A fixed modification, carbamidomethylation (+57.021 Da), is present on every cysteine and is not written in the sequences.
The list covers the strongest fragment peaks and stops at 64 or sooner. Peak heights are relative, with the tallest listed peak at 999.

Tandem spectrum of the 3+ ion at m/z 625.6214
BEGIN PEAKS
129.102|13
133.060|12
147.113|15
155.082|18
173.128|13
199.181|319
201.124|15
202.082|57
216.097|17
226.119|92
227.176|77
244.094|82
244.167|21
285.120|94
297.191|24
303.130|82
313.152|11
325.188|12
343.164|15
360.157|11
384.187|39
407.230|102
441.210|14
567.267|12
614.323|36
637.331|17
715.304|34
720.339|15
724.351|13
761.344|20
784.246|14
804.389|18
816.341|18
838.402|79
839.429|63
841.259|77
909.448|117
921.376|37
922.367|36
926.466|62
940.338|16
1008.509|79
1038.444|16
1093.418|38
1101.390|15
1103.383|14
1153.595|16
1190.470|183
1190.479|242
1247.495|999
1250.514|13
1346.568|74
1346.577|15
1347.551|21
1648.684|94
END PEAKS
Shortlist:
1. IISNTVGPGDCHGCPYK - very high
Modified residues: only the fixed ones
Molecular formula: C79H123N23O26S2
Monoisotopic mass: 1873.8451 Da
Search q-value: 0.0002
Observed mass: 1873.842 Da
Order not shown by the fragments: S3-T5, G9-D10, H12-G13, P15-Y16
Fragment assignments: y1 at 147.113, y3 at 407.230, y4 at 567.267, y6 at 761.344, y7 at 921.376, y9 at 1093.418, y10 at 1190.470, y11 at 1247.495, y12 at 1346.568, y15 at 1648.684, b2 at 227.176, y1-18 at 129.102, y13-18^2+ at 715.304, y15-17^2+ at 816.341, a2 at 199.181, int. GP at 155.082, int. IS-28 at 173.128, int. IS at 201.124, int. SN at 202.082, int. NT at 216.097, int. SNT-18 at 285.120, int. SNT at 303.130

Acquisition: Organisms in this study: Spodoptera frugiperda and Trichoplusia ni. Sample conditions: strain: High Five; material: cells; extract: tryptic peptides, high pH reversed-phase prefractionated; method: MaxQuant Andromeda peak list, HCD FTMS. Enzymatic digestion was performed using trypsin. The software merged each recognised isotope cluster into one peak at charge 1.